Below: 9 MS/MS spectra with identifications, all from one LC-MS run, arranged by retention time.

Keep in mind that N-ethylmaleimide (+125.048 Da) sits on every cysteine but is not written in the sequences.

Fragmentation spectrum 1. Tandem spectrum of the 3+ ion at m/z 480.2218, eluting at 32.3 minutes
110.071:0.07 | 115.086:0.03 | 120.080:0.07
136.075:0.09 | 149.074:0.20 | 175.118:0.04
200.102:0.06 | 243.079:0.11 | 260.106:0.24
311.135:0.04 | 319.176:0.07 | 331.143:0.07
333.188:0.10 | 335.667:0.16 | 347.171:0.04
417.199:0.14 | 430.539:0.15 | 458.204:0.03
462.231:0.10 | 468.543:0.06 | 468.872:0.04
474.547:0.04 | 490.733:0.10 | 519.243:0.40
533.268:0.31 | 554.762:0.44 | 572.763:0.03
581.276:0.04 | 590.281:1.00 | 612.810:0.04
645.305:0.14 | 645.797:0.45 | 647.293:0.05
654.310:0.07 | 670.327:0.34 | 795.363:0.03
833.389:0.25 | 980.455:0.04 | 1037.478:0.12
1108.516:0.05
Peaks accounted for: 175.12 [y1], 333.19 [y3], 462.23 [y4], 533.27 [y5], 670.33 [y6], 335.67 [y6++], 833.39 [y7], 417.20 [y7++], 980.46 [y8], 490.73 [y8++], 1037.48 [y9], 519.24 [y9++], 1108.52 [y10], 554.76 [y10++], 590.28 [y11++], 654.31 [y12++], 260.11 [b2], 331.14 [b3], 581.28 [y11-H2O++], 645.31 [y12-H2O++], 645.80 [y12-NH3++], 243.08 [b2-NH3], 474.55 [precursor-NH3+++], 200.10 [int. QA], 347.17 [int. AAGF], 110.07 [Imm-H], 120.08 [Imm-F], 136.08 [Imm-Y]
Suggested sequence: MQAAGFYHAEGTR (0.99)
Calculated monoisotopic mass: 1437.6459 Da
Bond coverage: 11 of 12

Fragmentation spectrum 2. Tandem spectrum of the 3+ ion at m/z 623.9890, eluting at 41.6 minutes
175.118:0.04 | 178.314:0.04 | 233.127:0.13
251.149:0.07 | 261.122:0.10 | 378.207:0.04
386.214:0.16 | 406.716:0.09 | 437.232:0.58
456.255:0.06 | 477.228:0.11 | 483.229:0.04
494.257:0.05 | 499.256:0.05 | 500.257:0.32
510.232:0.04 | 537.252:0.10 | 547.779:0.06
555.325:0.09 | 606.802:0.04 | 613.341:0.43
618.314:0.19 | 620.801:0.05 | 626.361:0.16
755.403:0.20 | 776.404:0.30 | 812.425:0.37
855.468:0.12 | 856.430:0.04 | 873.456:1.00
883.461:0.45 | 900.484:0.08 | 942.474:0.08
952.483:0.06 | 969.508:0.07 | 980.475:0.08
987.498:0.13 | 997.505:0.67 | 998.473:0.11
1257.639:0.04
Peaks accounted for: 175.12 [y1], 386.21 [y3], 500.26 [y4], 613.34 [y5], 776.40 [y6], 873.46 [y7], 437.23 [y7++], 987.50 [y8], 494.26 [y8++], 456.26 [b4], 555.33 [b5], 626.36 [b6], 755.40 [b7], 378.21 [b7++], 812.43 [b8], 406.72 [b8++], 883.46 [b9], 997.51 [b10], 499.26 [b10++], 547.78 [b11++], 483.23 [y4-NH3], 856.43 [y7-NH3], 980.48 [b10-NH3], 620.80 [b12-NH3++], 855.47 [a9], 969.51 [a10], 618.31 [precursor-NH3+++], 233.13 [int. PY-CO], 261.12 [int. PY]
Suggested sequence: ARVEVAEGANPYINPNR (0.99)
Calculated monoisotopic mass: 1868.9493 Da
Bond coverage: 12 of 16

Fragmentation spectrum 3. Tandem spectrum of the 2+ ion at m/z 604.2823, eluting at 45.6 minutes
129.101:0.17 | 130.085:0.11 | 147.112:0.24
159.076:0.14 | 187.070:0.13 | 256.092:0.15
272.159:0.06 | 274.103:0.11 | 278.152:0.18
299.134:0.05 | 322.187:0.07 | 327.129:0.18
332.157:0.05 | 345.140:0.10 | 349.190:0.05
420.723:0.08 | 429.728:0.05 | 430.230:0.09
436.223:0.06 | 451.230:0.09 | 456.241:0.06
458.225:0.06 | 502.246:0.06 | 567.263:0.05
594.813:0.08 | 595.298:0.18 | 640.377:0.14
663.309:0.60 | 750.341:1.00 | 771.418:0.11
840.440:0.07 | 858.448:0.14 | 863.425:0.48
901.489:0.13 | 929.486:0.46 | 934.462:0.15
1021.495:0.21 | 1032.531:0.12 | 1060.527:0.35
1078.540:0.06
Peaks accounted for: 322.19 [y2], 451.23 [y3], 663.31 [y5], 332.16 [y5++], 750.34 [y6], 863.43 [y7], 934.46 [y8], 1021.50 [y9], 187.07 [b2], 274.10 [b3], 345.14 [b4], 458.23 [b5], 502.25 [y9-H2O++], 567.26 [y10-NH3++], 256.09 [b3-H2O], 327.13 [b4-H2O], 159.08 [a2], 430.23 [a5], 272.16 [int. SAL]
Suggested sequence: GESALSPDEFR (0.99)
Calculated monoisotopic mass: 1206.5517 Da
Bond coverage: 7 of 10

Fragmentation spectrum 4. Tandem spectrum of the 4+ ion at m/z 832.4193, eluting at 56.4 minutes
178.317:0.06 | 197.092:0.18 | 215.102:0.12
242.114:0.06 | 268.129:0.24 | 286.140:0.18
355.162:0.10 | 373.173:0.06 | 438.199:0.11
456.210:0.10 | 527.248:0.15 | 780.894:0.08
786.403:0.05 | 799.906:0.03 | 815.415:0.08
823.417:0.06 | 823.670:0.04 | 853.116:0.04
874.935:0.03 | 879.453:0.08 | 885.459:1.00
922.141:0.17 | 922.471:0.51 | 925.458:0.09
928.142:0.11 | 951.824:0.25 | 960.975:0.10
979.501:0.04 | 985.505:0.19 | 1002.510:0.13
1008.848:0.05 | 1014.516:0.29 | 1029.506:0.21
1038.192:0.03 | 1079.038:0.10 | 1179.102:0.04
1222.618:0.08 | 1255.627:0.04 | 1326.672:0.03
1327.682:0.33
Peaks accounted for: 1255.63 [y12], 1326.67 [y13], 780.89 [y15++], 874.94 [y17++], 925.46 [y18++], 960.98 [y19++], 1029.51 [y20++], 1079.04 [y21++], 1179.10 [y23++], 786.40 [y23+++], 1222.62 [y24++], 815.42 [y24+++], 853.12 [y25+++], 1327.68 [y26++], 885.46 [y26+++], 928.14 [y27+++], 951.82 [y28+++], 985.51 [y29+++], 1014.52 [y30+++], 1038.19 [y31+++], 215.10 [b2], 286.14 [b3], 373.17 [b4], 197.09 [b2-H2O], 268.13 [b3-H2O], 355.16 [b4-H2O], 456.21 [b5-H2O], 527.25 [b6-H2O]
Suggested sequence: [Acetyl]-ATASTAQPLSSLVHATSTPHASSSTARPSTYAK (0.99)
Calculated monoisotopic mass: 3325.6539 Da
Bond coverage: 17 of 32
Organism: Rhodotorula toruloides

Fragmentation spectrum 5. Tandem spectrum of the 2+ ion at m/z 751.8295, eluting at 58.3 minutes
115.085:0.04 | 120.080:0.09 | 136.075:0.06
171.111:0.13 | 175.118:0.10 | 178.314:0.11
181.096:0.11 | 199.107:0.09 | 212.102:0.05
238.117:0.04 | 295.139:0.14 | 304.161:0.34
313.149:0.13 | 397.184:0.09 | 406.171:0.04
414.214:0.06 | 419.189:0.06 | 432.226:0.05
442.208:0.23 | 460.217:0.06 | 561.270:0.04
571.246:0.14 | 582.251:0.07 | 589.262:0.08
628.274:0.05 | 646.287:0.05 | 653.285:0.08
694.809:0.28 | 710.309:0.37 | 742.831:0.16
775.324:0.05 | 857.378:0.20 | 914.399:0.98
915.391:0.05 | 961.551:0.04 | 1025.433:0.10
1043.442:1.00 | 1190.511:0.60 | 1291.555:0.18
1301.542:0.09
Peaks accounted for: 175.12 [y1], 304.16 [y2], 419.19 [y3], 582.25 [y4], 653.29 [y5], 710.31 [y6], 857.38 [y7], 914.40 [y8], 1043.44 [y9], 1190.51 [y10], 1291.56 [y11], 694.81 [y12++], 212.10 [b3], 313.15 [b4], 460.22 [b5], 589.26 [b6], 646.29 [b7], 1025.43 [y9-H2O], 295.14 [b4-H2O], 442.21 [b5-H2O], 571.25 [b6-H2O], 628.27 [b7-H2O], 432.23 [a5], 742.83 [precursor-H2O++], 171.11 [int. PT-CO], 181.10 [int. PT-H2O], 199.11 [int. PT], 120.08 [Imm-F], 136.08 [Imm-Y]
Suggested sequence: GGPTFEGFGAYDER (0.99)
Calculated monoisotopic mass: 1501.6474 Da
Bond coverage: 12 of 13

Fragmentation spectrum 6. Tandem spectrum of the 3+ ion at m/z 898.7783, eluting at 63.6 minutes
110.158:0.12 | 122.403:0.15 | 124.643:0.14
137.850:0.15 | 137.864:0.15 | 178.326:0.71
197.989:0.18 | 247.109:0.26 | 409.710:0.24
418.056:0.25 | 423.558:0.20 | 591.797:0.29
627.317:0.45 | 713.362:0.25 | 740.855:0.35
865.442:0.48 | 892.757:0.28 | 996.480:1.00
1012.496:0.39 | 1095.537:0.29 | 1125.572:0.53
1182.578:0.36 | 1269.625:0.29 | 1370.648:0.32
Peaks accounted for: 865.44 [y8], 996.48 [y9], 1095.54 [y10], 1269.63 [y12], 1370.65 [y13], 247.11 [b2], 1012.50 [b9], 1125.57 [b10], 1182.58 [b11], 591.80 [b11++], 627.32 [b12++], 713.36 [b14++]
Suggested sequence: M[Oxidation]VVLSHNTNIGAATSSVMNAEYAVAK (0.90)
Calculated monoisotopic mass: 2693.3153 Da
Bond coverage: 10 of 25
Organism: Rhodotorula toruloides

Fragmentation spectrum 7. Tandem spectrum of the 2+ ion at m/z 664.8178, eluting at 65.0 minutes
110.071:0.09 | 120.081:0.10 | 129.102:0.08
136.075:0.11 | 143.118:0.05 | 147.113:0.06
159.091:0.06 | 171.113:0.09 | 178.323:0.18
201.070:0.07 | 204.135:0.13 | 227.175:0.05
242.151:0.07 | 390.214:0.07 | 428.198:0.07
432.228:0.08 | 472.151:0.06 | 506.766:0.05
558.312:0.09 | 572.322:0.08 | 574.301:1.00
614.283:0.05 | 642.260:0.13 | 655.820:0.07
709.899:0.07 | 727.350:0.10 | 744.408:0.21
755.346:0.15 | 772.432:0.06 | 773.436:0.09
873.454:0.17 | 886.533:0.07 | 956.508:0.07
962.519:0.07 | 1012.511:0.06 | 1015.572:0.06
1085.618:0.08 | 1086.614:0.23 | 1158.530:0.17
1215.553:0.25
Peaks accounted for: 147.11 [y1], 204.14 [y2], 390.21 [y3], 574.30 [y5], 744.41 [y7], 873.45 [y8], 1158.53 [y10], 1215.55 [y11], 171.11 [b2], 642.26 [b6], 755.35 [b7], 129.10 [y1-H2O], 143.12 [a2], 727.35 [a7], 655.82 [precursor-H2O++], 428.20 [int. PSWG], 472.15 [int. GGCE], 159.09 [Imm-W]
Suggested sequence: LGGCEGIPSWGK (0.99)
Calculated monoisotopic mass: 1327.6231 Da
Bond coverage: 9 of 11

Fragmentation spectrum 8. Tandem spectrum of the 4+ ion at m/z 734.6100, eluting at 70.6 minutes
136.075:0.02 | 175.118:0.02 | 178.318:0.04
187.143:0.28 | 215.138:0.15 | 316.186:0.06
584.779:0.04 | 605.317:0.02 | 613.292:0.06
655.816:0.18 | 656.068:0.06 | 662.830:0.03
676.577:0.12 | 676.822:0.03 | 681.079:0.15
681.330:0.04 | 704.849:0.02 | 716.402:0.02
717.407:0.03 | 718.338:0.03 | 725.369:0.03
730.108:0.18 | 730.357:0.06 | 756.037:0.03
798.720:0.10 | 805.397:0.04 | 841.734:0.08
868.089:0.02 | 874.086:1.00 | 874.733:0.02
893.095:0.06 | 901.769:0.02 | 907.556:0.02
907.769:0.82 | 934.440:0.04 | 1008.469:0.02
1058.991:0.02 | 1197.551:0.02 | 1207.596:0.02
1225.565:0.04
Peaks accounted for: 175.12 [y1], 605.32 [y4], 805.40 [y6], 934.44 [y7], 584.78 [y9++], 1225.57 [y10], 613.29 [y10++], 662.83 [y11++], 718.34 [y18+++], 756.04 [y19+++], 798.72 [y20+++], 841.73 [y21+++], 874.09 [y22+++], 655.82 [y22++++], 907.77 [y23+++], 681.08 [y23++++], 215.14 [b2], 316.19 [b3], 187.14 [a2], 730.11 [precursor-H2O++++], 730.36 [precursor-NH3++++], 656.07 [y22++++ 13C], 681.33 [y23++++ 13C]
Suggested sequence: TLTPEQLAERDEEVVGPHEAEFPWR (0.99)
Calculated monoisotopic mass: 2934.4148 Da
Bond coverage: 13 of 24

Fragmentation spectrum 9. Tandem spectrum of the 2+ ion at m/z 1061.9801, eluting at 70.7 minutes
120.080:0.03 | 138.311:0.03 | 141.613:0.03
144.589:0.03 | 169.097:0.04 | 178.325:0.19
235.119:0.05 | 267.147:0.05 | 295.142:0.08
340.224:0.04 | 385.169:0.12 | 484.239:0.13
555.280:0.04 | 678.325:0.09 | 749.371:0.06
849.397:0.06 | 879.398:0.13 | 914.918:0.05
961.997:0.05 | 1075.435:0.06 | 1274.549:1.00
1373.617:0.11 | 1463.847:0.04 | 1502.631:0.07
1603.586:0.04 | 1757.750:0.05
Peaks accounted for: 678.33 [y6], 749.37 [y7], 1274.55 [y11], 1373.62 [y12], 1502.63 [y13], 1757.75 [y16], 879.40 [y16++], 914.92 [y17++], 295.14 [b2], 267.15 [a2], 169.10 [int. AP], 385.17 [int. PASE], 484.24 [int. PASEV], 120.08 [Imm-F]
Suggested sequence: FFAPASEVPACEAPSSMTR (0.90)
Calculated monoisotopic mass: 2121.9500 Da
Bond coverage: 7 of 18

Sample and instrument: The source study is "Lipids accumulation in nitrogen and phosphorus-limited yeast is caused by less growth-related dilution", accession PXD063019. Species listed for the study: Yarrowia lipolytica and Rhodotorula toruloides. Sample details: strain: IFO0880; material: cells; method: label-free data-dependent acquisition, Orbitrap Fusion Lumos. Digestion of the proteins employed trypsin. Tandem mass spectra were obtained by HCD.